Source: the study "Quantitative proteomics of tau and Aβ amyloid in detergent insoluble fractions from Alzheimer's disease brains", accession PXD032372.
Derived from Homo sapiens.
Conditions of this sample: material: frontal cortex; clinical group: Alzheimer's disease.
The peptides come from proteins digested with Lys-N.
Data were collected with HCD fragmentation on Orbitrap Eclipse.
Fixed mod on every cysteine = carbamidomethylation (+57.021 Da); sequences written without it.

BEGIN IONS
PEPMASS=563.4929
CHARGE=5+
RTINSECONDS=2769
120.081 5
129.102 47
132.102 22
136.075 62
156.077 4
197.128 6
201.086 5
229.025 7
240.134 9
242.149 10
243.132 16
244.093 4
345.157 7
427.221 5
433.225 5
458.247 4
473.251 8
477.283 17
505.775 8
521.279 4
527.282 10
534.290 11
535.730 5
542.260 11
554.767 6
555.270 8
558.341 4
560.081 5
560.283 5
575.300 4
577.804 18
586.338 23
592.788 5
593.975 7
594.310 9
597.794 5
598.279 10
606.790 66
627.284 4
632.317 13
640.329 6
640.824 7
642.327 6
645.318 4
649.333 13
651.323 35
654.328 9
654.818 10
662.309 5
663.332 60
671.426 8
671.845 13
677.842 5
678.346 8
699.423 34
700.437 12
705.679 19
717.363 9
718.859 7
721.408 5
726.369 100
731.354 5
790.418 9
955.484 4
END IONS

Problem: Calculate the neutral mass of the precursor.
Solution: It is 2812.428 Da, since (m/z − 1.00728) × 5 gives that value.

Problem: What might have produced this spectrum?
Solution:
1. KLCALLYGDAEKPAESGGSQPPRAAAR	confident

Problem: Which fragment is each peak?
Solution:
  136.075 immonium Y
  201.086 AE internal
  244.093 GDA internal
  345.157 LCA internal
  473.251 b4
  505.775 y10++
  527.282 y16+++
  534.290 y11++
  558.341 a5
  577.804 y12++
  586.338 b5
  593.975 y18+++
  594.310 y18+++ M+1
  632.317 y19+++
  642.327 y13++
  651.323 y20+++
  671.426 a6
  677.842 y14++
  678.346 y14++ M+1
  699.423 b6
  705.679 y21+++
  717.363 y15-H2O++
  721.408 y7-NH3
  726.369 y15++
  790.418 y16++

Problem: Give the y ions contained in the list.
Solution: y10, y11, y12, y13, y14, y15, y16, y18, y19, y20 and y21.

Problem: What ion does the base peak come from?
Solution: m/z 726.369 = y15++; the last 15 residues (PAESGGSQPPRAAAR), charge 2+.

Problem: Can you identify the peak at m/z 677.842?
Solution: m/z 677.842 is y14++: the last 14 residues (AESGGSQPPRAAAR), charge 2+.